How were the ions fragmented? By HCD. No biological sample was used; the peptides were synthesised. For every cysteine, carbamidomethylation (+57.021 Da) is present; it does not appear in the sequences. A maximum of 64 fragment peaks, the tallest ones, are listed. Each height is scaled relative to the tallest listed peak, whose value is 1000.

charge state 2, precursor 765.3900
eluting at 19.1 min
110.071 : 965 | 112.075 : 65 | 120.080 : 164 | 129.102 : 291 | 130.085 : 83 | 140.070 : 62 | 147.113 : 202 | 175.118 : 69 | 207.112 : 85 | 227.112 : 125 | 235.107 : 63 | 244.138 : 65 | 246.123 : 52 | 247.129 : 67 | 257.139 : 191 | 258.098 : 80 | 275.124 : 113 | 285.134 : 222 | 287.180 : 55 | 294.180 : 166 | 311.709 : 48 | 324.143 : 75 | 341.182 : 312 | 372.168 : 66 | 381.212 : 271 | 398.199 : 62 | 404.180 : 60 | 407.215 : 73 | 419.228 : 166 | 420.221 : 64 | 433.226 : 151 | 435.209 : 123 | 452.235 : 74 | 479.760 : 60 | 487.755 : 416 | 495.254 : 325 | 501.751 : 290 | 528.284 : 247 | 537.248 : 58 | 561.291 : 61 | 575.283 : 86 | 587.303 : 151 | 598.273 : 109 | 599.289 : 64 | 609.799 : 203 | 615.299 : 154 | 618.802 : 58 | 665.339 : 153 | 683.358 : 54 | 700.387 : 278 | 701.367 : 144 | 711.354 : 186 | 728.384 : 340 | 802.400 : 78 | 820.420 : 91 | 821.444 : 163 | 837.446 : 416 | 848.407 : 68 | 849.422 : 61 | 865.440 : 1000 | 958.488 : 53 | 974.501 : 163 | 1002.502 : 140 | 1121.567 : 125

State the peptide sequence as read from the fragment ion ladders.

The precursor at m/z 765.3900 with charge 2+ has a neutral mass of 1528.765 Da.

From the C-terminus, the y series, with water plus one proton (19.018) as its origin:
y1 147.113: +128.095 = K
y2 294.180: +147.067 = F
y3 381.212: +87.032 = S
y4 528.284: +147.072 = F
y5 665.339: +137.055 = H
y6 802.400: +137.061 = H
What remains between the final y ion and the whole peptide (MH+)? 727.37 = residues not identified by this step

In the b series, reading runs from the N-terminus and begins at a proton (1.007):
b2 244.138: +243.131 = a gap that could be D + K, or R + S
b4 452.235: +208.097 = a gap that could be A + H
b5 615.299: +163.064 = Y
b6 728.384: +113.085 = L/I
b7 865.440: +137.056 = H
b8 1002.502: +137.062 = H

These steps get as far as [gap 243.131][gap 208.097]YLHHFSFK, leaving the gaps open. Leu and Ile weigh the same, so both are written L.

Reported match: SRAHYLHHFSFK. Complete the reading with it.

Gap 243.131 -> SR (243.133)
Gap 208.097 -> AH (208.096)
The peptide's calculated mass is 1528.769 Da.

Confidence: almost certain, 99%
Peak identities: imm. H (110.071), imm. F (120.080), y1-H2O (129.102), y1-NH3 (130.085), y1 (147.113), internal FS-CO (207.112), b2-NH3 (227.112), internal FS (235.107), b2 (244.138), internal HH-CO (247.129), internal HF-CO (257.139), internal HH (275.124), internal HF (285.134), a3 (287.180), y2 (294.180), internal AHY (372.168), y3 (381.212), b7++ (433.226), b4-NH3 (435.209), b4 (452.235), b8++ (501.751), y4 (528.284), b9++ (575.283), a5 (587.303), b5-NH3 (598.273), b10-H2O++ (609.799), b5 (615.299), b10++ (618.802), y5 (665.339), a6 (700.387), b6-NH3 (711.354), b6 (728.384), y6 (802.400), a7 (837.446), b7-NH3 (848.407), b7 (865.440), a8 (974.501), b8 (1002.502)